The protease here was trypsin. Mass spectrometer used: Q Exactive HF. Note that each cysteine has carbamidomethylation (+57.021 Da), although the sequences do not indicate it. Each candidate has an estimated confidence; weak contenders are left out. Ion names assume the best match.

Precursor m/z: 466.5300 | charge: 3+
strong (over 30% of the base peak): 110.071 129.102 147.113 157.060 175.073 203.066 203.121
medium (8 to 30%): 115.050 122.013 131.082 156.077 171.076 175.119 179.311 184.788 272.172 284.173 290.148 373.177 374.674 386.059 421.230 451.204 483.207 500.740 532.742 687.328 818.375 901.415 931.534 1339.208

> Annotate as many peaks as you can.
H immonium (110.071); y_1-H2O (129.102); y_1 (147.113); a_2 (175.073); b_2 (203.066); y_2 (284.173); y_3 (421.230); y_7²⁺ (483.207); y_8-CH4SO²⁺ (500.740); y_8²⁺ (532.742); y_5 (687.328); y_6 (818.375); y_7-CH4SO (901.415)

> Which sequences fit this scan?
SDMVM(ox)MHEHHK
Estimated confidence: 0.95
Close rivals: SDMVMM(ox)HEHHK (0.05)
Too few site-determining ions to place the modification firmly.